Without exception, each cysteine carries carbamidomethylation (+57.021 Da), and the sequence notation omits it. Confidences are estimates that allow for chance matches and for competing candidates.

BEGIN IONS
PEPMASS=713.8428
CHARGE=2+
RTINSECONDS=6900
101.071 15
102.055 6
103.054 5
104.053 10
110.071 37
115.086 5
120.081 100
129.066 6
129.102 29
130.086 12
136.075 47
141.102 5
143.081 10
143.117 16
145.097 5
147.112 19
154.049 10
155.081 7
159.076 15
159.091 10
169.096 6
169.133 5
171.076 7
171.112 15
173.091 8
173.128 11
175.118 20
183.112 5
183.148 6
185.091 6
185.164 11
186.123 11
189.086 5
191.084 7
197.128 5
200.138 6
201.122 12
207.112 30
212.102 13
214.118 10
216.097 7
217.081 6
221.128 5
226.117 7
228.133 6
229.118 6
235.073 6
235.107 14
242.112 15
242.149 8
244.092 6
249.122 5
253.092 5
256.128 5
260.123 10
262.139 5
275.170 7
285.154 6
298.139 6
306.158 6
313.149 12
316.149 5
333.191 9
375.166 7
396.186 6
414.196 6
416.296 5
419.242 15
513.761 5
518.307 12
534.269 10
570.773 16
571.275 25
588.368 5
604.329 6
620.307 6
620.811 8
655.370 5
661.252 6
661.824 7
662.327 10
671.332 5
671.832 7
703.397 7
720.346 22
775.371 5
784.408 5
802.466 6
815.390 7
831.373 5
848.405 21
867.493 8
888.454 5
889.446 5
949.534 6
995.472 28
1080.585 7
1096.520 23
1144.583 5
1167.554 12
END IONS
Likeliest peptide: TGTATFQWDIMR
Chance of being right: 99%
Runners-up: none in contention
PTMs: none; Theoretical neutral mass: 1425.6711 Da; Matched intensity: 33%; Bond coverage: 10 of 11; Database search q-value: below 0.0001; Precursor neutral mass: 1425.671 Da; Stretches of unproven order: T1-G2
Peak identities:
mz,ion
120.08,Imm-F
995.47,y7
1096.52,y8
720.35,y5
848.41,y6
175.12,y1
242.11,b3-H2O
101.07,Imm-Q
159.08,b2
419.24,y3
1167.55,y9
313.15,b4-H2O
159.09,Imm-W
104.05,Imm-M
260.12,b3
534.27,y4
306.16,y2
414.20,b5-H2O
831.37,y6-NH3
Probably mixed in: VTDYFVVAGLTDK/2 at m/z 714.37, with y1 147.11, b2 201.12, y2 262.14, b3 316.15, y6 604.33, y7 703.40, y8 802.47, y9 949.53

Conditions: The sample was taken from Sparus aurata. Sample details: material: skin mucus; treatment: hypoxia. The sample was digested using trypsin. Spectra were acquired on Q Exactive.